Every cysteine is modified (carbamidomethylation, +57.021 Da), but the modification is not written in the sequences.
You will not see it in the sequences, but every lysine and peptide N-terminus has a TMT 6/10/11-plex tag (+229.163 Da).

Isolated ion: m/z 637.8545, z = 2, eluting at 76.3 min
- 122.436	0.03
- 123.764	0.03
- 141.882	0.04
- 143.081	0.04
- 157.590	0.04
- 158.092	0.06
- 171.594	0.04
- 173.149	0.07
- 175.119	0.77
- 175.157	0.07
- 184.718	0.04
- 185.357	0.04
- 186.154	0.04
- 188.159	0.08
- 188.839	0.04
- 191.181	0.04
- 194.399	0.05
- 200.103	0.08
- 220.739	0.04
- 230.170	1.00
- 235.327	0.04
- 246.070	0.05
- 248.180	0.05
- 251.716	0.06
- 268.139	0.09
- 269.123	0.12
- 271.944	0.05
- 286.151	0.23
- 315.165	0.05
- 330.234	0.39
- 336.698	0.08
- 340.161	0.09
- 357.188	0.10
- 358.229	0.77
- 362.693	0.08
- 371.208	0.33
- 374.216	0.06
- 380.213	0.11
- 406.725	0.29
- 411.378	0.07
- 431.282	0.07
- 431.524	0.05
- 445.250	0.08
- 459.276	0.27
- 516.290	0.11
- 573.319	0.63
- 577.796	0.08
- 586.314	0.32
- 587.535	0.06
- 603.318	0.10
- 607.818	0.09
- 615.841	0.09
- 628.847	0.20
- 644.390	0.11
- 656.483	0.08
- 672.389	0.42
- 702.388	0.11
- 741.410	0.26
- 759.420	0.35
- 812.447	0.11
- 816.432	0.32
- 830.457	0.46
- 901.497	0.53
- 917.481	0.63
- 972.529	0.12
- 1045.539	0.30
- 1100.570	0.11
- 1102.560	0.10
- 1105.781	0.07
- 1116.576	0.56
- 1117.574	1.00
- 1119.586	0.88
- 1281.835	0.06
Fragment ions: 143.081 internal-AA, 158.092 y1-NH3, 175.119 y1, 200.103 internal-AQ, 230.170 cleaved tag, 286.151 y2-NH3, 315.165 internal-TNV, 330.234 a1, 357.188 y3-NH3, 358.229 b1, 374.216 y3, 431.282 a2, 445.250 y4, 459.276 b2, 516.290 y5, 573.319 b3, 603.318 y6, 628.847 parent-H2O 2+, 644.390 a4, 672.389 b4, 702.388 y7, 741.410 b5-H2O, 759.420 b5, 812.447 b6-H2O, 816.432 y8, 830.457 b6, 901.497 b7, 917.481 y9, 972.529 b8
Top candidate: QTNVSAAAQR [99%]
Modified residues: only the fixed ones
Theoretical neutral mass: 1273.6942 Da
Error: +0.2 ppm
Explained intensity: 58%
Backbone bonds with an ion: 9 of 9
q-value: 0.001
Precursor neutral mass: 1273.694 Da
Residues whose order the peaks leave open: none

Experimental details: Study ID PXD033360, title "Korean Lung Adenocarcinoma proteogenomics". Origin (species): Homo sapiens. Recorded for this sample: material: lung tissue; clinical group: never-smoker lung adenocarcinoma without EGFR or ALK alteration; extract: tryptic peptides, high-pH reversed-phase fraction, global proteome; fraction: 23. The proteins were cleaved with trypsin. Fragmentation was carried out by HCD, with Q Exactive as the instrument.